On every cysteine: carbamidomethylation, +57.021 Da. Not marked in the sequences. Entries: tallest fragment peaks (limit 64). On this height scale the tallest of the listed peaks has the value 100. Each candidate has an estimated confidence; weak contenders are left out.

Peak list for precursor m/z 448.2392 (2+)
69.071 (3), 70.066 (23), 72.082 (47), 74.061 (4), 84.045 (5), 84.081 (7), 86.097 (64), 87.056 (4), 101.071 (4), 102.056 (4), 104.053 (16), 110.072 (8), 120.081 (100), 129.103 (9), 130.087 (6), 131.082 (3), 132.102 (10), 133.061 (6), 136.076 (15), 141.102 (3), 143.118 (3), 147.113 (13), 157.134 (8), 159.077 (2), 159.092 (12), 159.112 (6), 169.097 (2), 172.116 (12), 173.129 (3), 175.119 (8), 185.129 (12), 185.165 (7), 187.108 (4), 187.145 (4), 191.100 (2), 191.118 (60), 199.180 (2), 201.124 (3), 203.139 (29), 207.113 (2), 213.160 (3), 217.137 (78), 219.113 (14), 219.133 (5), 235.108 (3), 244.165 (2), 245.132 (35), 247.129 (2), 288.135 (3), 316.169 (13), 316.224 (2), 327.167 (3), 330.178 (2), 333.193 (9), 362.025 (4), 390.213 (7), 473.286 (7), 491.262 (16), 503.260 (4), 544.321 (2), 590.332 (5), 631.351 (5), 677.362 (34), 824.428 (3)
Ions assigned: 120.081 -> immonium F, 191.118 -> a2, 72.082 -> immonium V, 677.362 -> y6, 491.262 -> y4, 219.113 -> b2, 147.113 -> y1, 316.169 -> y2-NH3, 159.092 -> immonium W, 129.103 -> y1-H2O, 333.193 -> y2, 84.081 -> immonium K-NH3, 390.213 -> y3, 130.087 -> y1-NH3, 159.112 -> int SV-CO, 590.332 -> y5, 74.061 -> immonium T, 187.108 -> int SV, 131.082 -> int TG-CO, 201.124 -> int VT, 288.135 -> b3-H2O, 235.108 -> int FS, 824.428 -> y7, 173.129 -> int VT-CO, 207.113 -> int FS-CO, 169.097 -> int SV-H2O, 330.178 -> y6-H2O++, 159.077 -> int TG
Leading candidate: AFSVTGWK
ID confidence: 99%
Mods: none | Formula: C43H62N10O11 | Calculated mass: 894.4600 Da | Share of listed intensity explained: 49% | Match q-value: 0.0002 | Observed mass: 894.464 Da | Order not fixed by the main ion series: none

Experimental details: Proteins were digested with trypsin. Fragmentation by HCD.